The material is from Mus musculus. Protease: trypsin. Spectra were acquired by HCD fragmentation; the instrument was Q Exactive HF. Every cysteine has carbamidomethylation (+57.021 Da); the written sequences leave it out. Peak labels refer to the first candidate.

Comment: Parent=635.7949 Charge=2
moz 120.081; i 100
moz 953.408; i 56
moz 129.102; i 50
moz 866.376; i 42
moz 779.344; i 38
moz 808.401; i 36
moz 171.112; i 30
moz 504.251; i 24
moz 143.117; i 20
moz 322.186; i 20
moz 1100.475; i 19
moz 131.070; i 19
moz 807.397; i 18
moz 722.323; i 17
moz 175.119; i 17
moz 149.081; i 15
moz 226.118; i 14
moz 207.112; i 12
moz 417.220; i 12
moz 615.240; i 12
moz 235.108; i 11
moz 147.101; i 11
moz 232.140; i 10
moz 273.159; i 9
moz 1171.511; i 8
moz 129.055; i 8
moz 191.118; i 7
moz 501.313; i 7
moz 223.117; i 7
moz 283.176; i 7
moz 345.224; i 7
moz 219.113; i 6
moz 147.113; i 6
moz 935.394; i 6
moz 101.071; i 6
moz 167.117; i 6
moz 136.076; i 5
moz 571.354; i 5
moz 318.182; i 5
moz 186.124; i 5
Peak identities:
* 120.081 = imm(F)
* 143.117 = a2
* 171.112 = b2
* 175.119 = y1
* 191.118 = internal-AF-CO
* 207.112 = internal-FS-CO
* 219.113 = internal-AF
* 232.140 = y2
* 235.108 = internal-FS
* 318.182 = b3
* 417.220 = y5
* 504.251 = y6
* 722.323 = y8
* 779.344 = y9
* 866.376 = y10
* 935.394 = y11-H2O
* 953.408 = y11
* 1100.475 = y12
* 1171.511 = y13
Match: VAFSSGSMSGGAGR, 99%
Modifications: none
Precursor mass error: -1.5 ppm
Intensity explained: 62%
Cleavages seen: 10 of 13
Protein: Keratin, type II cytoskeletal 4 (Krt4, P07744)
Species: Mus musculus
Precursor neutral mass: 1269.575 Da